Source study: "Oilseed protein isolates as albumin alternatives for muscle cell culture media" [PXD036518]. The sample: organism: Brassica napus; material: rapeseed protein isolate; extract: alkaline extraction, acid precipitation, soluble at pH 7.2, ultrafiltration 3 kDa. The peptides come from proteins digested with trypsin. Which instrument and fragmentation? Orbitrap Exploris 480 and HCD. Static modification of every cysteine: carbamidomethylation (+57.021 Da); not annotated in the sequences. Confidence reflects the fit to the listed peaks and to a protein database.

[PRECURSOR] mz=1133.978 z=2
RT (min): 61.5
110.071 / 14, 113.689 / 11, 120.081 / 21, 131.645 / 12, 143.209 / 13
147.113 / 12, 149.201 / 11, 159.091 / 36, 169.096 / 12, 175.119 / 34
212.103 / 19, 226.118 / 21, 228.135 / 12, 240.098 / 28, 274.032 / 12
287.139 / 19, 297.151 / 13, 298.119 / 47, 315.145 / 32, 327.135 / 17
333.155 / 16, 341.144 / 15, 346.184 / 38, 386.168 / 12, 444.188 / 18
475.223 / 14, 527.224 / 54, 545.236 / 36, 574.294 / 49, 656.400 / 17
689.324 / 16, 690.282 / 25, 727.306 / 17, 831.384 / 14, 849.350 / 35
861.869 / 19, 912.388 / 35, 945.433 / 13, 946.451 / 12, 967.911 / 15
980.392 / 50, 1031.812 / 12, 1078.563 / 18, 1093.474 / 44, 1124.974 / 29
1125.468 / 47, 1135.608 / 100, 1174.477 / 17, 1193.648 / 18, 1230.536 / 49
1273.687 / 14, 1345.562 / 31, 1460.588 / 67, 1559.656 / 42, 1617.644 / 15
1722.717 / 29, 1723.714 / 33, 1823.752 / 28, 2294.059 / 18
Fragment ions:
  175.119 y1 +R
  346.184 y3 +GN
  475.223 y4 +E
  574.294 y5 +V
  689.324 y6 +D
  849.350 y7 +C
  980.392 y8 +M
  1093.474 y9 +L
  1230.536 y10 +H
  1345.562 y11 +D
  1460.588 y12 +D
  1559.656 y13 +V
  1722.717 y14 +Y
  861.869 y14++
  1823.752 y15 +T
  912.388 y15++
  444.188 b3 +(+42.01)-SWQ
  545.236 b4 +T
  1174.477 b9
  967.911 y16-NH3++
  298.119 b2-H2O
  527.224 b4-H2O
  690.282 b5-H2O
  1124.974 prec-H2O++
  1125.468 prec-NH3++
  315.145 WQ internal
  110.071 Imm-H
  159.091 Imm-W
  1723.714 y14 isotope
Suggested sequence: (+42.01)-SWQTYVDDHLMCDVEGNR - 0.99
Mods: acetylation on the N-terminus
Formula: C95H139N27O34S2
Monoisotopic mass: 2265.9419 Da
Share of listed intensity explained: 64%
Observed mass: 2265.941 Da
Residues whose order the peaks leave open: S1-Q3, G16-N17